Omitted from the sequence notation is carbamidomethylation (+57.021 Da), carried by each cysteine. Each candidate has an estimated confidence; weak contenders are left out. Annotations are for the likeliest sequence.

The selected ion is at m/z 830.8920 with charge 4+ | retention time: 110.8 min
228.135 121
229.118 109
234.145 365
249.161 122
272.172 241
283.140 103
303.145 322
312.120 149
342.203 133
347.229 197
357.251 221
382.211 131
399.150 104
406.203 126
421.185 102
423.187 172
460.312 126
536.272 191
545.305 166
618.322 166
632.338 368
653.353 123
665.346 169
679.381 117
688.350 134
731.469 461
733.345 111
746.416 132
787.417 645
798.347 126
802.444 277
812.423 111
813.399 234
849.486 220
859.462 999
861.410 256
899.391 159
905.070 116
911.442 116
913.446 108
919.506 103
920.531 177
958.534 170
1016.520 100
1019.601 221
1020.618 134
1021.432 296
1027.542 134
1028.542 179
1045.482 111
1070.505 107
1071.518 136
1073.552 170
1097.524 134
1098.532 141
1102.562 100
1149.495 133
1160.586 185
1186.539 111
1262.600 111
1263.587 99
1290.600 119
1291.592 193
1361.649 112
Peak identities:
ion	m/z
y4	545.305
y5 +S	632.338
y7 +GL	802.444
y8 +G	859.462
y9 +V	958.534
y10 +D	1073.552
y11 +S	1160.586
b2 +EV	229.118
b6	653.353
b16++	899.391
b4-H2O	423.187
b5-H2O	536.272
int(GGL)	228.135
int(PGNI)	382.211
int(EDPG)	399.150
Putative IDs: {"EVDPLVYNMSHEDPGNISYSDVGGLSEQIR": "highly likely"}
Elemental formula: C142H218N38O52S | Theoretical neutral mass: 3319.5303 Da | Mass error: +2.6 ppm | Matched intensity: 29% | Bonds covered: 10 of 29 | Source protein: AAA+ ATPase domain-containing protein (NEMVEDRAFT_v1g215693, A7SQ60) | Location: 116-145 | Taxon: Nematostella vectensis | Observed mass: 3319.539 Da | Order not fixed by the main ion series: E1-V2, D3-V6, Y7-N16, I17-Y19, G24-L25, E27-R30

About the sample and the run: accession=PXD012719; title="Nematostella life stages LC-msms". Material from Nematostella vectensis was analysed. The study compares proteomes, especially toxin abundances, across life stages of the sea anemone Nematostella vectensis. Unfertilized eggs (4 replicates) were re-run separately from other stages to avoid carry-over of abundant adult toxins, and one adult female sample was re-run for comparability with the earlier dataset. The proteins underwent trypsin digestion. Fragmentation was carried out by HCD, with Q Exactive as the instrument.